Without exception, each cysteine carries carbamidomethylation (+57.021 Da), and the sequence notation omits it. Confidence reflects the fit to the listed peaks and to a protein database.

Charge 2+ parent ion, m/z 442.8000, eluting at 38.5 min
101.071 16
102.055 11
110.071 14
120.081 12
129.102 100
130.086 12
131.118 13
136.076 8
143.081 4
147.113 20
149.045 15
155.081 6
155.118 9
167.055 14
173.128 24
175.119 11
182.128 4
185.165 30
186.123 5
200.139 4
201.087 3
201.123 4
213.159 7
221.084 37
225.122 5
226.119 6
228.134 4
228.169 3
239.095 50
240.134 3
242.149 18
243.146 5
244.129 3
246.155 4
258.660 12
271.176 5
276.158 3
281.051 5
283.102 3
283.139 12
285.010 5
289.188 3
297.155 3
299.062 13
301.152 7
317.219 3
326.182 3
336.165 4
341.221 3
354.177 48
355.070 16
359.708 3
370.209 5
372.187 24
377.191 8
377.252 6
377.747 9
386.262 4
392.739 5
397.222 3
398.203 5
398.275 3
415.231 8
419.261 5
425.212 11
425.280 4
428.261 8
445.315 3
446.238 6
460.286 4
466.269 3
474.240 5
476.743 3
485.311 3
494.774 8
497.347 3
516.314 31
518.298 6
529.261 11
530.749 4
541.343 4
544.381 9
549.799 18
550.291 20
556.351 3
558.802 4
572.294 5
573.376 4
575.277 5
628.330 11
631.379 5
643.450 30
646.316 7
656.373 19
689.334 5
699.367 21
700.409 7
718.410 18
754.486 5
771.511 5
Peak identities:
m/z 147.113: y1
m/z 317.219: y3
m/z 445.315: y4
m/z 544.381: y5
m/z 643.450: y6
m/z 771.511: y7
m/z 386.262: y7(2+)
m/z 242.149: b2
m/z 341.221: b3
m/z 129.102: y1-H2O
m/z 130.086: y1-NH3
m/z 754.486: y7-NH3
m/z 377.747: y7-NH3(2+)
m/z 225.122: b2-NH3
m/z 101.071: immonium Q
Leading candidate: LQVVKAVK (0.90)
Modified residues: none
Explained intensity: 23%
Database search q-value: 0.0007
Measured neutral mass: 883.585 Da
Order not fixed by the main ion series: A6-V7

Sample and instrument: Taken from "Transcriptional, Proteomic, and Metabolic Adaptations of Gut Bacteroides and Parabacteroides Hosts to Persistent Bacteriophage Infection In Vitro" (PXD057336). The proteins were cleaved with trypsin. Peptides were fragmented with HCD and the spectra were recorded on Orbitrap Exploris 480.